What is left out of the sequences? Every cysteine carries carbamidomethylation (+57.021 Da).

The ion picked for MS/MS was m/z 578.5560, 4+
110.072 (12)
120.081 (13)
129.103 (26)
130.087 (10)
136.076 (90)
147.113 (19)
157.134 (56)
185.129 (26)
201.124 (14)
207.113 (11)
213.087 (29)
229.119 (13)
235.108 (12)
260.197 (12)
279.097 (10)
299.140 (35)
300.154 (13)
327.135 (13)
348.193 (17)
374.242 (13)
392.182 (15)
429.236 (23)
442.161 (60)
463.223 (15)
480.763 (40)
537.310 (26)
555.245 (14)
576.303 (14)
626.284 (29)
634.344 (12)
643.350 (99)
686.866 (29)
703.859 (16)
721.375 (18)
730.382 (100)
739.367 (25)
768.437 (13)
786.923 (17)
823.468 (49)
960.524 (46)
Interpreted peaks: 823.468 (y7); 960.524 (y8 +H); 480.763 (y8++); 537.310 (y9++ +I); 643.350 (y11++ +PD); 429.236 (y11+++); 686.866 (y12++ +S); 730.382 (y13++ +S); 786.923 (y14++ +I); 185.129 (b2 +AL); 348.193 (b3 +Y); 626.284 (b5 +YD); 739.367 (b6 +L); 634.344 (y11-H2O++); 721.375 (y13-H2O++); 157.134 (a2); 201.124 (internal IS); 213.087 (internal PD); 229.119 (internal DL); 299.140 (internal YY-CO); 327.135 (internal YY); 442.161 (internal YYD); 110.072 (immonium H); 136.076 (immonium Y)
Assignment: ALYYDLISSPDIHGTYKELL (firm)
Calculated monoisotopic mass: 2310.1784 Da; Backbone bonds with an ion: 10 of 19

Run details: The biological material was derived from Homo sapiens. Tandem mass spectra were obtained by HCD.